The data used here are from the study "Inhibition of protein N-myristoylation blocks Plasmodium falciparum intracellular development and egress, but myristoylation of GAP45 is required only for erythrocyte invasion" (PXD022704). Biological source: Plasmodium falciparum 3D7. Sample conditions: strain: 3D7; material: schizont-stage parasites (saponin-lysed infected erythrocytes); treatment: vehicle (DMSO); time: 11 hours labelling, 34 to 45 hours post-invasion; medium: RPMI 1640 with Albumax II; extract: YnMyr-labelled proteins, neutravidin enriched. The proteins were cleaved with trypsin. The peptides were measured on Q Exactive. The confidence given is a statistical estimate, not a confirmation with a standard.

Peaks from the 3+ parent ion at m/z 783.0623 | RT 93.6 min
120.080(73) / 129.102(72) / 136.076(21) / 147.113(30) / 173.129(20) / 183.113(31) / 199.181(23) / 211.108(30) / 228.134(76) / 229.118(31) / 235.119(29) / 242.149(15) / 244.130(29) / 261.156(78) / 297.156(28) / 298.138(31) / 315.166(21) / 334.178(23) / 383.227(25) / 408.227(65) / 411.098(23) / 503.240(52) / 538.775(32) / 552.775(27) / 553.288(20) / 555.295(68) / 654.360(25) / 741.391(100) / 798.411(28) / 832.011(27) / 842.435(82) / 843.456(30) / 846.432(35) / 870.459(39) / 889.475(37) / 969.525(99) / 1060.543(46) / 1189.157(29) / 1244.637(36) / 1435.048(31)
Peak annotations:
* 120.080 = imm(F)
* 129.102 = y1-H2O
* 147.113 = y1
* 211.108 = b2-NH3
* 228.134 = b2
* 235.119 = int PH
* 242.149 = int LQ
* 244.130 = y2-NH3
* 261.156 = y2
* 297.156 = b3-H2O
* 298.138 = b3-NH3
* 315.166 = b3
* 334.178 = int FSV
* 408.227 = y3
* 503.240 = b9++
* 552.775 = b10++
* 555.295 = y4
* 654.360 = y5
* 741.391 = y6
* 846.432 = y14++
* 870.459 = y7-H2O
* 1060.543 = y18++
Peptide candidates:
  LNSLNNPHN(deam)VLQNFSVFFNK | moderate, 65%
  LNSLNNPHNVLQN(deam)FSVFFNK | very low, 10%
  LNSLNNPHNVLQ(deam)NFSVFFNK | very low, 10%
Positional isomers that this scan does not fully resolve.
From protein: Merozoite surface protein 1 (MSP1, Q8I0U8)
Taxon: Plasmodium falciparum